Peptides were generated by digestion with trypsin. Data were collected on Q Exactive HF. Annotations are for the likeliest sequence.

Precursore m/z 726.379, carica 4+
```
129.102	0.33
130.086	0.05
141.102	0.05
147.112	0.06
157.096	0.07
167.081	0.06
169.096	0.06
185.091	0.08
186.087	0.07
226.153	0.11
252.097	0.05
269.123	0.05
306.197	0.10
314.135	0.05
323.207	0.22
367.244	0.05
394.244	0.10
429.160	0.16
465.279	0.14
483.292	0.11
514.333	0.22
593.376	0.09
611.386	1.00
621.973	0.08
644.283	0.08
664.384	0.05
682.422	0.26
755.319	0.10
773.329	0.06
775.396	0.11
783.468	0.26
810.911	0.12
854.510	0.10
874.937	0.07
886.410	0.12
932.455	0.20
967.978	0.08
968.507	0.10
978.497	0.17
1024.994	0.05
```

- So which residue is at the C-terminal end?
  Lysine (K).

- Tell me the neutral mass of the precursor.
  2901.487 Da, i.e. (m/z − 1.00728) × 4.

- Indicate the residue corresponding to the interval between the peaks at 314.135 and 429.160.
  Taking the difference yields 115.025, in agreement with aspartate (D), residue mass 115.027.

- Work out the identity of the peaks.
  y_1-H2O = 129.102, y_1-NH3 = 130.086, int PA-CO = 141.102, y_1 = 147.112, a_2 = 157.096, b_2-H2O = 167.081, int PA = 169.096, b_2 = 185.091, int AN = 186.087, int PK = 226.153, y_6++ = 306.197, b_3 = 314.135, int PPK = 323.207, int PLR = 367.244, int APPK = 394.244, b_4 = 429.160, int PPKAA = 465.279, y_5 = 514.333, y_6 = 611.386, b_17+++ = 621.973, b_6 = 644.283, y_7 = 682.422, b_7-H2O = 755.319, b_7 = 773.329, b_14++ = 775.396, y_8 = 783.468, b_15++ = 810.911, y_9 = 854.510, b_16++ = 874.937, b_8 = 886.410, b_17++ = 932.455, b_18++ = 967.978, b_19++ = 1024.994

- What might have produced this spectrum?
  PSEDSKELPLRPAEAQDANATAPPKAAK
Reliability: confident, 99%

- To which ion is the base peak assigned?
  What appears at m/z 611.386 is y_6, namely the last 6 residues (PPKAAK), charge 1+.